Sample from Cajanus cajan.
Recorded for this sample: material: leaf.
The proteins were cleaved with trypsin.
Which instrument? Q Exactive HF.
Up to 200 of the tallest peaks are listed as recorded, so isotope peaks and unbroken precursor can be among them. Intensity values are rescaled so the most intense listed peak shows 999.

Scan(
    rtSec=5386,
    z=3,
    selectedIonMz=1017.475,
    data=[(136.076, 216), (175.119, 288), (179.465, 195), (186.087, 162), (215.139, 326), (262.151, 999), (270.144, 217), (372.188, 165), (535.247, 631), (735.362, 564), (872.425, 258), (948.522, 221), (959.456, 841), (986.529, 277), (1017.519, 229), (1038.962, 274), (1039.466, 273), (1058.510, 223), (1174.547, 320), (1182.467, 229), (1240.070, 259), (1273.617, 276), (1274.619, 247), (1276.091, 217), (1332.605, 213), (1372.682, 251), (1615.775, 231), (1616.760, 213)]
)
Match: ISSVNAMSALC[Carbamidomethyl]EATGADVSQVSHSIGTDSR (90%)
Molecular formula: C122H204N38O49S2
From protein: UDP-glucose 6-dehydrogenase (KK1_044086, A0A151QX16)
Taxon: Cajanus cajan
Interpreted peaks: 175.119 = y_1 | 262.151 = y_2 | 535.247 = y_5 | 735.362 = y_7 | 872.425 = y_8 | 959.456 = y_9 | 1273.617 = y_12 | 1372.682 = y_13 | 1615.775 = y_16 | 1038.962 = y_20 2+ | 1174.547 = y_23 2+ | 1240.070 = y_24 2+ | 1332.605 = y_26 2+ | 270.144 = b_3-H2O | 186.087 = NA internal | 372.188 = SVNA internal | 1039.466 = y_20 2+ isotope | 1274.619 = y_12 isotope